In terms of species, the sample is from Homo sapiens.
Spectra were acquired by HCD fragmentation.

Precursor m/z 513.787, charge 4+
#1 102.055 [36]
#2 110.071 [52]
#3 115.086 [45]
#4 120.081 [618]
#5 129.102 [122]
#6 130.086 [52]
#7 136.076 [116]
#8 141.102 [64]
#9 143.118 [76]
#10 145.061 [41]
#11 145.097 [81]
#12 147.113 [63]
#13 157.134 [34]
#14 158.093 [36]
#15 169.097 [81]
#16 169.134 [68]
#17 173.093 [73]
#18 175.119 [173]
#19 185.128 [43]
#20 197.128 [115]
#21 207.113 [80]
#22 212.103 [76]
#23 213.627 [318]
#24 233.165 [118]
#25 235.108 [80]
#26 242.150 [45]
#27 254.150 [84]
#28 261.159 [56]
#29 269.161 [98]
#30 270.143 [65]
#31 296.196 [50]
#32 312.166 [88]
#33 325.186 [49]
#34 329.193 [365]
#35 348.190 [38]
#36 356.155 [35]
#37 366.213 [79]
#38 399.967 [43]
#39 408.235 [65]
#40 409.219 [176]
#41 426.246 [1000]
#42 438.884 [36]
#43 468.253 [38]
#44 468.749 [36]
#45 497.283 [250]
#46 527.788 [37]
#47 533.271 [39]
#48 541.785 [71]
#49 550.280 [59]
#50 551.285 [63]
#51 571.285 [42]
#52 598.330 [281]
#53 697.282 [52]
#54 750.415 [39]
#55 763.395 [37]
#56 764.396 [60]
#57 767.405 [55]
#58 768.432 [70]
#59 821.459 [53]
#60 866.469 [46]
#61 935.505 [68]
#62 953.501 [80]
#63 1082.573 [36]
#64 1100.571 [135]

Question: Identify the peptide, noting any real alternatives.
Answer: {"SGPNSKPVVSFIAGLTAPPGR": "firm"}

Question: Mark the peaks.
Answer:
mz,ion
120.081,imm. F
141.102,internal AP-CO
145.061,b2
145.097,internal TA-CO
157.134,internal IA-CO
158.093,y1-NH3
169.097,internal AP
169.134,internal PV-CO
173.093,internal TA
175.119,y1
185.128,internal IA
197.128,internal PV
207.113,internal SF-CO
212.103,internal PN
213.627,y4++
233.165,internal FI-CO
235.108,internal SF
242.150,internal IAG
261.159,internal FI
270.143,internal TAP
296.196,internal PVV
312.166,y3-NH3
329.193,y3
348.190,internal SFI
356.155,b4
408.235,y4-H2O
409.219,y4-NH3
426.246,y4
468.253,b10-H2O++
497.283,y5
541.785,b11-H2O++
571.285,b6
598.330,y6
767.405,b8
768.432,y8
821.459,y9-H2O
866.469,b9
953.501,b10
1100.571,b11